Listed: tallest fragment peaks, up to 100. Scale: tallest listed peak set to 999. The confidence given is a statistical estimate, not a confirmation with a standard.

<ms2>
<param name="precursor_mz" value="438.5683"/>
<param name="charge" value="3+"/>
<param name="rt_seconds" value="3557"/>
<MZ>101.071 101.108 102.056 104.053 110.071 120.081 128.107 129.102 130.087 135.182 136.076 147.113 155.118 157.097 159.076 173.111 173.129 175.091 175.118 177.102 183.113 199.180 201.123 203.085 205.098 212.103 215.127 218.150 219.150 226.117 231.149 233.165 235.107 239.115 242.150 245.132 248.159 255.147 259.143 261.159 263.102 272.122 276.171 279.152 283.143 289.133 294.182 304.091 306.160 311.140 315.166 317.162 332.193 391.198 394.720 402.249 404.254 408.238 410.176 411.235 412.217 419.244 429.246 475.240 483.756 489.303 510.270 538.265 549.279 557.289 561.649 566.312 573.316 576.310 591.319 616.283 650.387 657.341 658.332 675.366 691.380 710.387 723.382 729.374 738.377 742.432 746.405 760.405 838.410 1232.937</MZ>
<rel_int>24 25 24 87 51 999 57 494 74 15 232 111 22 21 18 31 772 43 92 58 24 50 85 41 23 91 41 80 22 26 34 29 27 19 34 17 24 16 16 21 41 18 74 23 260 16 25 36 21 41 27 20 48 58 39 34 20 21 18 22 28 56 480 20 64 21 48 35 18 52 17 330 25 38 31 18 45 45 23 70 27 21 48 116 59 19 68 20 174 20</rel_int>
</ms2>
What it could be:
- SIFKDFFPNAK (prob. 99%)
Modified residues: none | Monoisotopic mass: 1312.6816 Da | Precursor error: +1.1 ppm | Intensity explained: 65% | Bonds covered: 9 of 10 | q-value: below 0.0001
Marked peaks: y(1) (147.113), y(2) (218.150), y(3) (332.193), y(4) (429.246), y(4)^2+ (215.127), y(5) (576.310), y(6) (723.382), y(7) (838.410), y(8)^2+ (483.756), y(9)^2+ (557.289), b(2) (201.123), b(5) (591.319), b(6) (738.377), y(1)-H2O (129.102), y(1)-NH3 (130.087), y(3)-NH3 (315.166), y(4)-H2O (411.235), y(4)-NH3 (412.217), y(8)-NH3^2+ (475.240), b(2)-H2O (183.113), a(2) (173.129), a(6) (710.387), int. PN (212.103), int. IF-CO (233.165), int. DF-CO (235.107), int. IF (261.159), int. DF (263.102), int. FK (276.171), int. PNA (283.143), int. FKD (391.198), int. FKDF (538.265), imm K (101.108), imm F (120.081)

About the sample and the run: The sample material stems from Maribacter sp. MAR_2009_72. Recorded for this sample: strain: MAR_2009_72 (DSM 29384); material: cells; medium: HaHa_100V with 0.3 g/L casamino acids; treatment: galactose; dose: 2 g/L; time: harvest at OD600 0.25. Peptides were generated by digestion with trypsin. Which instrument and fragmentation? Q Exactive HF and HCD.